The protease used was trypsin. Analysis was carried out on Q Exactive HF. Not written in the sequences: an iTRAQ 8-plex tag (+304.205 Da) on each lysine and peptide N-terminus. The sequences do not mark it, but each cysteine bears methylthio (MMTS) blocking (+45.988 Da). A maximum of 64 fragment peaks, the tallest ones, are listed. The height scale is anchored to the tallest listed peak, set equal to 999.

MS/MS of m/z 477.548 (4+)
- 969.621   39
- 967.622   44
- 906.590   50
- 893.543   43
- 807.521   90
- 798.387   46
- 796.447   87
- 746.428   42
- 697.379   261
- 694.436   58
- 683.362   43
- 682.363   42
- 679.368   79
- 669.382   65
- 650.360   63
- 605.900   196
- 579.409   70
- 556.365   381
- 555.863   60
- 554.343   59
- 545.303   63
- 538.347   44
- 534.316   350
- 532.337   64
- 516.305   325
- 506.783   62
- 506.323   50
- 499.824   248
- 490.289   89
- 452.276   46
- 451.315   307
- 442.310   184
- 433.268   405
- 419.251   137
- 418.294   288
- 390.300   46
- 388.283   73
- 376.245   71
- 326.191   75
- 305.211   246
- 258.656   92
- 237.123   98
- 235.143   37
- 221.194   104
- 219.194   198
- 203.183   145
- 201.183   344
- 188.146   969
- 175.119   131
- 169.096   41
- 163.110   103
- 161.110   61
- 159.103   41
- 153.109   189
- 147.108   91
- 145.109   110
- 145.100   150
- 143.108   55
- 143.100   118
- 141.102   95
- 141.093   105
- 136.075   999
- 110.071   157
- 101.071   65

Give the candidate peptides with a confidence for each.
QTYVLDKK (firm)

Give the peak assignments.
y1	451.32
y2 2+	442.31
y3 2+	499.82
y4 2+	556.37
y5 2+	605.90
b1	433.27
b2	534.32
b3	697.38
b4	796.45
b2-H2O	516.31
b3-H2O	679.37
a2	506.32
a3	669.38
imm(Q)	101.07
imm(Y)	136.08
whole tag	305.21

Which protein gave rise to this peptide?
Peroxiredoxin Q, chloroplastic (PRX1, Q5S1S6), residues 183 to 190.